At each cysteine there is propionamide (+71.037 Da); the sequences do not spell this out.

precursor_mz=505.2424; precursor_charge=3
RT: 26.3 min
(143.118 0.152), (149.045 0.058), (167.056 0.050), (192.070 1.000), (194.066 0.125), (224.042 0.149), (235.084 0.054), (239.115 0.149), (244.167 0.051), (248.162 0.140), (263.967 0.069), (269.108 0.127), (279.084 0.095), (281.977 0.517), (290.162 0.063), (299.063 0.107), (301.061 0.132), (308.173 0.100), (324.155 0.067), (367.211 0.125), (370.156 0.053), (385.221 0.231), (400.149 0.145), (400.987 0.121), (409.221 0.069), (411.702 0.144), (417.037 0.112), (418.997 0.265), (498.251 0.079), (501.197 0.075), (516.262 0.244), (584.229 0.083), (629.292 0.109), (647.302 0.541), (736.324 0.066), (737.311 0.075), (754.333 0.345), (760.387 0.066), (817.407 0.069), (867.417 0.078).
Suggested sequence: GIHTCNGLMMHTK
Match probability: 99%
Explained intensity: 50%
Cleavages seen: 8 of 12
Observed mass: 1512.705 Da
Cleavage: one end was not made by the enzyme
Stretches of unproven order: G1-H3, C5-N6, T12-K13
Interpreted peaks: 143.118 is a2, 239.115 is HT internal, 248.162 is y2, 269.108 is MH internal, 290.162 is b3-18, 308.173 is b3, 324.155 is y5^2+, 367.211 is y3-18, 370.156 is MHT internal, 385.221 is y3, 400.149 is MMH internal, 409.221 is b4, 498.251 is y4-18, 501.197 is MMHT internal, 516.262 is y4, 629.292 is y5-18, 647.302 is y5, 736.324 is b7-18, 737.311 is b7-17, 754.333 is b7, 760.387 is y6, 817.407 is y7, 867.417 is b8

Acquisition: Enzymatic digestion was performed using trypsin. Acquisition was done on Orbitrap Fusion Lumos.